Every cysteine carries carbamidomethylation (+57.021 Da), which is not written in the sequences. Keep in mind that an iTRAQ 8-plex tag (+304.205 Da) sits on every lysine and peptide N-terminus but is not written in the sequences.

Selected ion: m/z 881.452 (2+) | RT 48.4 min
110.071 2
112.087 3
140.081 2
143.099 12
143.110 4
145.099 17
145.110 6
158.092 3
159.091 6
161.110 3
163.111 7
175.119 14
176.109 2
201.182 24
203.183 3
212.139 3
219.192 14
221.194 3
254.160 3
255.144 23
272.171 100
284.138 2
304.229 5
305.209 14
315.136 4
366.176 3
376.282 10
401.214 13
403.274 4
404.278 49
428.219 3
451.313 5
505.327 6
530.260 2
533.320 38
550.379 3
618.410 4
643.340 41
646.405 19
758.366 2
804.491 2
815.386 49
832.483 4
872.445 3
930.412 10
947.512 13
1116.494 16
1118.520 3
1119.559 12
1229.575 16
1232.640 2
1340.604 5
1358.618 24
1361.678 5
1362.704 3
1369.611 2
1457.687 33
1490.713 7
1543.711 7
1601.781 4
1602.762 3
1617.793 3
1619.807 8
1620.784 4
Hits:
1. VELWDGDLEEPR	99%
Calculated monoisotopic mass: 1760.8888 Da
Backbone bonds with an ion: 11 of 11
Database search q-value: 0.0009
From protein: Phosphotransferase (C7M84_004517, A0A423TKA2)
Residues: 225-236
Precursor neutral mass: 1760.889 Da
Peak identities: 175.119 y1 | 272.171 y2 | 401.214 y3 | 530.260 y4 | 643.340 y5 | 758.366 y6 | 815.386 y7 | 930.412 y8 | 1116.494 y9 | 1229.575 y10 | 1358.618 y11 | 404.278 b1 | 533.320 b2 | 646.405 b3 | 832.483 b4 | 947.512 b5 | 1119.559 b7 | 1232.640 b8 | 1361.678 b9 | 1490.713 b10 | 158.092 y1-NH3 | 254.160 y2-H2O | 255.144 y2-NH3 | 1340.604 y11-H2O | 376.282 a1 | 505.327 a2 | 618.410 a3 | 804.491 a4 | 872.445 prec-H2O(2+) | 112.087 imm. R-NH3 | 159.091 imm. W | 305.209 whole tag

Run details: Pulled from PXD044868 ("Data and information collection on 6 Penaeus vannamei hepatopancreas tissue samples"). Sample: Penaeus vannamei. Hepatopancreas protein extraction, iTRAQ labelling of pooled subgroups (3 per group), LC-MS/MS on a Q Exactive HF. Experimental condition: material: hepatopancreas; treatment: white spot syndrome virus infection; time: 12 h post infection. Proteins were proteolysed with trypsin. Measured on Q Exactive HF.